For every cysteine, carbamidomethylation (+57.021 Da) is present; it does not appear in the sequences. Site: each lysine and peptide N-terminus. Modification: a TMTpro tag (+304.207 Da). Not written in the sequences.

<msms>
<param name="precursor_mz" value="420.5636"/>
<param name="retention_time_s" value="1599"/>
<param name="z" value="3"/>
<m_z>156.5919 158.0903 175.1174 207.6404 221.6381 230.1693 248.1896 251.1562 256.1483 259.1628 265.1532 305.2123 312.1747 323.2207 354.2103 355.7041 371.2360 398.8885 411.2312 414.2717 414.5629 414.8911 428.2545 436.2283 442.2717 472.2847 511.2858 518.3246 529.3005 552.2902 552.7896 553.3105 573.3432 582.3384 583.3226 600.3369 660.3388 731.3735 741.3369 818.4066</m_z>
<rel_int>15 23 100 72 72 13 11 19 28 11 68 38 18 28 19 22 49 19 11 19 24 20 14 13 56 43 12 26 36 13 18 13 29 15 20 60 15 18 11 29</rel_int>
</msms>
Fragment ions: [(175.1174, "y1"), (371.2360, "y3"), (472.2847, "y4"), (600.3369, "y5"), (731.3735, "y6"), (818.4066, "y7"), (442.2717, "b1"), (221.6381, "b1^2+"), (529.3005, "b2"), (265.1532, "b2^2+"), (660.3388, "b3"), (158.0903, "y1-NH3"), (354.2103, "y3-NH3"), (511.2858, "b2-H2O"), (256.1483, "b2-H2O^2+"), (414.2717, "a1"), (414.5629, "precursor-H2O^3+"), (414.8911, "precursor-NH3^3+"), (305.2123, "intact tag")]
Best candidate: HSMQTPVR
Confidence: 0.99
Calculated mass: 1258.6777 Da | Bonds covered: 6 of 7 | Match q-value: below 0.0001 | Measured neutral mass: 1258.669 Da | Residues the ladder does not order: P6-V7

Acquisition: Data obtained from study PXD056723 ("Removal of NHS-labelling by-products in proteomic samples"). The study's record names Homo sapiens and Bos taurus. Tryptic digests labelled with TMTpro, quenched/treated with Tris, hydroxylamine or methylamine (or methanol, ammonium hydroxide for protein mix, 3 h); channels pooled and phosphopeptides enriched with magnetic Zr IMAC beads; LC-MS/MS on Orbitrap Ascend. Experimental condition: strain: Expi293; material: cell line tryptic peptides; treatment: Tris quench. The digest was prepared with trypsin. Fragmentation: HCD; instrument: Orbitrap Ascend.